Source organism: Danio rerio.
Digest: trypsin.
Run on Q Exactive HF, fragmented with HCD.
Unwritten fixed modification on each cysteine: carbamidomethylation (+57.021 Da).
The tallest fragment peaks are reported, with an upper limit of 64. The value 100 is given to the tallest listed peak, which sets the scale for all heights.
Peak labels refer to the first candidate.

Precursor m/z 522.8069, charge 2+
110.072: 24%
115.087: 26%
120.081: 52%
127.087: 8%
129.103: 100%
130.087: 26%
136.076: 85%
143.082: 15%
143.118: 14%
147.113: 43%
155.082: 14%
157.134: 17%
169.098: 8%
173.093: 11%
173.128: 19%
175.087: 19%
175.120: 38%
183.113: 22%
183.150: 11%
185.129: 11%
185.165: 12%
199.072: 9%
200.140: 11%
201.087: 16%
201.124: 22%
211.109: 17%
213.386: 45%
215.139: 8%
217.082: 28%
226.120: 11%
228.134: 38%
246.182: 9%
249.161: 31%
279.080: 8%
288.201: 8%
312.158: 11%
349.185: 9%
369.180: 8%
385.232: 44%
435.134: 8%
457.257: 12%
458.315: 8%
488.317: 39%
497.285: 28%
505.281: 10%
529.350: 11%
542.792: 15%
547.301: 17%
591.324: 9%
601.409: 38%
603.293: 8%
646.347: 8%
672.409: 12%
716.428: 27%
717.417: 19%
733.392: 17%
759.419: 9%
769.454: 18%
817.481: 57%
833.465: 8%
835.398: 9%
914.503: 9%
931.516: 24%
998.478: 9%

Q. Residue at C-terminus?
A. R = arginine.

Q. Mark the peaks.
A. 175.120 (y1); 200.140 (a2); 211.109 (b2-17); 228.134 (b2); 288.201 (y2); 312.158 (b3-17); 457.257 (y8-18(2+)); 488.317 (y4); 601.409 (y5); 716.428 (y6); 817.481 (y7); 914.503 (y8-17); 931.516 (y8)

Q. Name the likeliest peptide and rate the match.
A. LNTDISLIR (0.99)

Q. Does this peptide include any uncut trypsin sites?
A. Zero.